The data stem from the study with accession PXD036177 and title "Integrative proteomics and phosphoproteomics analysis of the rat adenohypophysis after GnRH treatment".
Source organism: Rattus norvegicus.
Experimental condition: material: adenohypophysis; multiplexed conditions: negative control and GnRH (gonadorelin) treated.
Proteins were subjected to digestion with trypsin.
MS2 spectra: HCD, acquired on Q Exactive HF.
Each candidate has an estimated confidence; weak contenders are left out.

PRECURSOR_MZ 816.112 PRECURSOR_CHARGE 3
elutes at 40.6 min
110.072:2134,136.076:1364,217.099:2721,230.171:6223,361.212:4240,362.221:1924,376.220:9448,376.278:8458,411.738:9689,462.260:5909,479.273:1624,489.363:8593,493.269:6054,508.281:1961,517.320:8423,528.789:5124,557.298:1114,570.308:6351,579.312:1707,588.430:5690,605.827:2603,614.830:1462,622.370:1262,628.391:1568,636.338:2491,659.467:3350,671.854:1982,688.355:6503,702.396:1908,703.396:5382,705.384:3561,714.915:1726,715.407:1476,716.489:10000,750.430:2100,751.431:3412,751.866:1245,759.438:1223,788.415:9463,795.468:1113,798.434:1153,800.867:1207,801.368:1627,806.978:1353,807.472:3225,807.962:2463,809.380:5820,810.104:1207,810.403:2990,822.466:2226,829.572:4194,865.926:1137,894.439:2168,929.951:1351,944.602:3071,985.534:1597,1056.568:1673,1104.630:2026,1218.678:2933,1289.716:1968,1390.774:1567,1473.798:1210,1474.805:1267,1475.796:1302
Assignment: (tmt)-STVPHAYATANC(cam)DLGAVLK(tmt)
Certainty: secure
Modifications: a TMT 6/10/11-plex tag on the N-terminus, carbamidomethylation on C12 and a TMT 6/10/11-plex tag on K19 | Share of listed intensity explained: 65% | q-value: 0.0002
Fragment annotation:
- y1, 376.278
- y2, 489.363
- y3, 588.430
- y4, 659.467
- y5, 716.489
- y6, 829.572
- y7, 944.602
- y8, 1104.630
- y9, 1218.678
- y10, 1289.716
- y11, 1390.774
- b3, 517.320
- b5, 751.431
- b5^2, 376.220
- b6, 822.466
- b6^2, 411.738
- b7, 985.534
- b7^2, 493.269
- b8, 1056.568
- b8^2, 528.789
- b9^2, 579.312
- b10^2, 614.830
- b11^2, 671.854
- b12^2, 751.866
- b13^2, 809.380
- b14^2, 865.926
- b15^2, 894.439
- b16^2, 929.951
- b9-H2O^2, 570.308
- b10-H2O^2, 605.827
- b13-NH3^2, 800.867
- precursor-H2O^3, 810.104
- immonium H, 110.072
- immonium Y, 136.076
- cleaved tag, 230.171
- b13-NH3^2 iso1, 801.368